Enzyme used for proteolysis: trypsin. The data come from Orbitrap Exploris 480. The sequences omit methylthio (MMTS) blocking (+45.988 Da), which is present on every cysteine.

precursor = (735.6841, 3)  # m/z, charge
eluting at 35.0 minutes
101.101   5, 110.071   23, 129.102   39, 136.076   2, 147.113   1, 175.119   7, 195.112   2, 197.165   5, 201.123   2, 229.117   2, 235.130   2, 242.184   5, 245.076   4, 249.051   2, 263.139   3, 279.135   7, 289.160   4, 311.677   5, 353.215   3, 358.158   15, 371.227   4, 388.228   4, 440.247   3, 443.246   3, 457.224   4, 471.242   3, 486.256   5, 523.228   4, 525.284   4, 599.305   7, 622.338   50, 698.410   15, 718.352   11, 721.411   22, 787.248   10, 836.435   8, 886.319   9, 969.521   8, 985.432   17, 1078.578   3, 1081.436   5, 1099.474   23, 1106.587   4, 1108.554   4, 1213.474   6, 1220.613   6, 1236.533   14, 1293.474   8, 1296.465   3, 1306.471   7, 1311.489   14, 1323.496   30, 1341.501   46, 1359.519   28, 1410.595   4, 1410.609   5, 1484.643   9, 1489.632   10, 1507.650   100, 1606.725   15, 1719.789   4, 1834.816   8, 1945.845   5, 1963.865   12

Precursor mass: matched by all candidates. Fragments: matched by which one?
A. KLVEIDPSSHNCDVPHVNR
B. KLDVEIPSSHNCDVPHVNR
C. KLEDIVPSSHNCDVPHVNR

The answer is C. The b and y ions that match come to 20 for A, 20 for B and 25 for C.

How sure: 90%
Annotation:
* 175.12 = y1 +R
* 289.16 = y2 +N
* 388.23 = y3 +V
* 525.28 = y4 +H
* 622.34 = y5 +P
* 311.68 = y5^2
* 721.41 = y6 +V
* 836.44 = y7 +D
* 985.43 = y8 +C
* 1099.47 = y9 +N
* 1236.53 = y10 +H
* 1410.60 = y12 +SS
* 1507.65 = y13 +P
* 1606.73 = y14 +V
* 1719.79 = y15 +I
* 1834.82 = y16 +D
* 1963.87 = y17 +E
* 242.18 = b2 +KL
* 371.23 = b3 +E
* 486.26 = b4 +D
* 698.41 = b6 +IV
* 969.52 = b9 +PSS
* 1106.59 = b10 +H
* 1220.61 = b11 +N
* 1484.64 = b13 +CD
* 1489.63 = y13-18
* 1945.85 = y17-18
* 353.22 = b3-18
* 1078.58 = a10
* 201.12 = DI-28 internal
* 229.12 = DI internal
* 245.08 = ED internal
* 358.16 = LED internal
* 471.24 = LEDI internal
* 523.23 = PSSHN internal
* 110.07 = imm H